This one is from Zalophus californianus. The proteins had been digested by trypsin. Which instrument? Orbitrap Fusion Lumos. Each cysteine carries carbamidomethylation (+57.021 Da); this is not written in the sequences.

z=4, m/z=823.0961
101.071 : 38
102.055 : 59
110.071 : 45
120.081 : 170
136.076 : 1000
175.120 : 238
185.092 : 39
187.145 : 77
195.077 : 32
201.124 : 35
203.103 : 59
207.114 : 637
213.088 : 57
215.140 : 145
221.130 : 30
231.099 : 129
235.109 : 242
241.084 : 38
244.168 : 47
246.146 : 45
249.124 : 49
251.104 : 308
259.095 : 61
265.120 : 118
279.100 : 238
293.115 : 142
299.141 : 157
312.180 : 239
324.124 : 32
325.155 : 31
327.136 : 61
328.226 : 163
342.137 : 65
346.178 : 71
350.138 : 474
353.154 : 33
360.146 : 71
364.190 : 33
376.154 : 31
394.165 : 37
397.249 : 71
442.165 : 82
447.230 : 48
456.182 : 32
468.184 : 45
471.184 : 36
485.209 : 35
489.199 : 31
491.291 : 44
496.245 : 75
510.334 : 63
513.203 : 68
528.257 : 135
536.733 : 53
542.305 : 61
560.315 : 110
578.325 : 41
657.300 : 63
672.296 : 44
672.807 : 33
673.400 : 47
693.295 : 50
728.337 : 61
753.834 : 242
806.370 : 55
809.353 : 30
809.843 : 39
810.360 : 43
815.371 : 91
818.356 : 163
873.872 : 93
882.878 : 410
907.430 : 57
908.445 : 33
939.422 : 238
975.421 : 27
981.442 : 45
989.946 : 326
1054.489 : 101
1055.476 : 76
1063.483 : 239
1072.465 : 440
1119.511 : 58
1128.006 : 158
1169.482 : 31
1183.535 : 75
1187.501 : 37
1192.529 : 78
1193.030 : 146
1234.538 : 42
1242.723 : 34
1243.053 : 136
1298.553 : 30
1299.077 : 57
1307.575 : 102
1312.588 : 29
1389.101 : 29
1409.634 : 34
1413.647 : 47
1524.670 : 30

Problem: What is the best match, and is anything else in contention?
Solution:
* AYDYYETEEFTIEEYRDPCSAESEHR - secure

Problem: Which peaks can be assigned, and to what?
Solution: 136.076 [Y immonium]; 207.114 [a(2)+]; 350.138 [b(3)+]; 1072.465 [y(9)+]; 882.878 [y(14)++]; 989.946 [y(16)++]; 251.104 [int(YD-CO)]; 235.109 [b(2)+]; 753.834 [y(12)++]; 1063.483 [y(17)++]; 312.180 [y(2)+]; 939.422 [y(15)++]; 175.120 [y(1)+]; 279.100 [int(YD)]; 120.081 [F immonium]; 818.356 [y(13)++]; 1128.006 [y(18)++]; 299.141 [int(YY-CO)]; 1193.030 [y(19)++ M+1]; 215.140 [int(TI)]; 293.115 [int(YE)]; 1243.053 [y(20)++]; 528.257 [y(4)+]; 231.099 [int(ET)]; 265.120 [int(YE-CO)]; 1307.575 [y(21)++]; 1054.489 [y(17)-H2O++]; 873.872 [y(14)-H2O++]; 815.371 [y(7)+]; 442.165 [int(YDY)]; 1192.529 [y(19)++]; 187.145 [int(TI-CO)]; 1183.535 [y(19)-H2O++]; 360.146 [int(ETE)]; 513.203 [b(4)+]; 657.300 [y(5)+]; 259.095 [int(EE)]; 728.337 [y(6)+]; 327.136 [int(YY)]; 102.055 [E immonium]; 213.088 [int(DP)]; 1299.077 [y(21)-NH3++]; 536.733 [y(9)++]; 249.124 [int(FT)]; 110.071 [H immonium]; 981.442 [y(16)-NH3++]; 672.296 [y(11)++]; 1234.538 [y(20)-NH3++]; 809.843 [y(13)-NH3++]; 185.092 [int(DP-CO)]; 241.084 [int(EE-H2O)]; 1187.501 [y(10)+]; 394.165 [int(YET)]; 485.209 [a(4)+]; 456.182 [int(YYE)]; 376.154 [int(YET-H2O)]; 1169.482 [y(10)-H2O+]; 1298.553 [y(21)-H2O++]; 809.353 [y(13)-H2O++]; 221.130 [int(FT-CO)]; 1389.101 [y(22)++]; 975.421 [y(8)+]